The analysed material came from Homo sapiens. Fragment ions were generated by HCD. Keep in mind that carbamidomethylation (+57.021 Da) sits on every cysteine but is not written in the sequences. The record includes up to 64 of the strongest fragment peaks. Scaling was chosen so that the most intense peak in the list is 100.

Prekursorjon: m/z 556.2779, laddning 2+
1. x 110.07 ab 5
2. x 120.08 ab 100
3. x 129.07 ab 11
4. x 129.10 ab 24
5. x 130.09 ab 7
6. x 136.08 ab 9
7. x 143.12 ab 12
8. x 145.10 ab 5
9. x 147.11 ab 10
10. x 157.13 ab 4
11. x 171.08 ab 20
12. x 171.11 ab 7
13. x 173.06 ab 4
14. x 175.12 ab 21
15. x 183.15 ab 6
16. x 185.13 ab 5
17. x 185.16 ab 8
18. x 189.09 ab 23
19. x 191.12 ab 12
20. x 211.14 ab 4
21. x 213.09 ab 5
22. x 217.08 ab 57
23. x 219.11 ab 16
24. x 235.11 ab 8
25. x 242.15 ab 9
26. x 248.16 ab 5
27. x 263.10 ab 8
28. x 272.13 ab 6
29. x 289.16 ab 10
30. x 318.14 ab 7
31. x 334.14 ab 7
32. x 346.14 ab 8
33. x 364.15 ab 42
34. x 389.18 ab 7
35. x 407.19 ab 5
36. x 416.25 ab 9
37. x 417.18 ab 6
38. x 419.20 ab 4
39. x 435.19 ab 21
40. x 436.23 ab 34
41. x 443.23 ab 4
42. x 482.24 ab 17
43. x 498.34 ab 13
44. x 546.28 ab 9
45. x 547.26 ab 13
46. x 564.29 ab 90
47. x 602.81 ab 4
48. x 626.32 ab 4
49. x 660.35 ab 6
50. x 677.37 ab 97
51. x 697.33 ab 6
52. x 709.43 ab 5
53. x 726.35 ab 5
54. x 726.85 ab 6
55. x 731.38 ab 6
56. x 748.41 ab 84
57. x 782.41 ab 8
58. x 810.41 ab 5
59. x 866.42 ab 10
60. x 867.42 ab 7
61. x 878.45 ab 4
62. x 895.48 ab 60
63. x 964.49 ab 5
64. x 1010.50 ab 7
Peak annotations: 175.12 -> y1 +R; 289.16 -> y2 +N; 436.23 -> y3 +F; 564.29 -> y4 +Q; 677.37 -> y5 +I; 748.41 -> y6 +A; 895.48 -> y7 +F; 1010.50 -> y8 +D; 217.08 -> b2 +TD; 364.15 -> b3 +F; 435.19 -> b4 +A; 272.13 -> y2-17; 419.20 -> y3-17; 546.28 -> y4-18; 547.26 -> y4-17; 660.35 -> y5-17; 731.38 -> y6-17; 878.45 -> y7-17; 346.14 -> b3-18; 417.18 -> b4-18; 189.09 -> a2; 407.19 -> a4; 157.13 -> int. AI-28; 185.13 -> int. AI; 191.12 -> int. FA-28; 219.11 -> int. FA; 235.11 -> int. DF-28; 242.15 -> int. IQ; 263.10 -> int. DF; 334.14 -> int. DFA; 120.08 -> F immonium
Assignment: TDFAIQFNR
Match confidence: 0.99
Other possibilities: none found
Calculated monoisotopic mass: 1110.5458 Da
Protein match: AP-1 complex subunit beta-1 (AP1B1, Q10567)
Measured neutral mass: 1110.541 Da
Stretches of unproven order: none